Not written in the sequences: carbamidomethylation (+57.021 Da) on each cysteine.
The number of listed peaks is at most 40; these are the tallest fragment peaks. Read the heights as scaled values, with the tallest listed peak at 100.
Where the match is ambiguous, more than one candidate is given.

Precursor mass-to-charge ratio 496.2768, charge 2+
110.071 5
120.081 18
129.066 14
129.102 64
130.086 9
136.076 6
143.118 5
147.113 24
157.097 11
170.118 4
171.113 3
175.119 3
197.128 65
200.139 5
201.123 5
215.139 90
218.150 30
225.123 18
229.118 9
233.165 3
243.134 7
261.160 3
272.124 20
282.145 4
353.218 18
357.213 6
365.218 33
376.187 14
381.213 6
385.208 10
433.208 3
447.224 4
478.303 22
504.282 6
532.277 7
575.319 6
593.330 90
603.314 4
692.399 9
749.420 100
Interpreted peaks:
imm. F	120.081
y1-H2O+	129.102
y1-NH3+	130.086
IG-CO internal	143.118
y1+	147.113
GV internal	157.097
IG internal	171.113
y2-H2O+	200.139
y2-NH3+	201.123
a2+	215.139
y2+	218.150
b2-H2O+	225.123
DL internal	229.118
LF-CO internal	233.165
b2+	243.134
LF internal	261.160
GVD internal	272.124
b3-H2O+	282.145
y3+	365.218
DLF internal	376.187
b4-H2O+	381.213
IGVD internal	385.208
DLFA internal	447.224
y4+	478.303
y5-H2O+	575.319
y5+	593.330
y6+	692.399
y7+	749.420
Interpretation: EIGVDLFAK
Confidence: 99%
Modified residues: none
Formula: C46H74N10O14
Monoisotopic mass: 990.5386 Da
Mass error: +0.5 ppm
Intensity explained: 81%
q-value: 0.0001

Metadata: Species in the dataset: Sulfurospirillum multivorans and Sulfurospirillum cavolei NBRC 109482. Experimental condition: material: cells; extract: crude extract, short SDS gel cleanup. Protein digestion was performed with trypsin. Instrument: Orbitrap Fusion (fragmentation by HCD).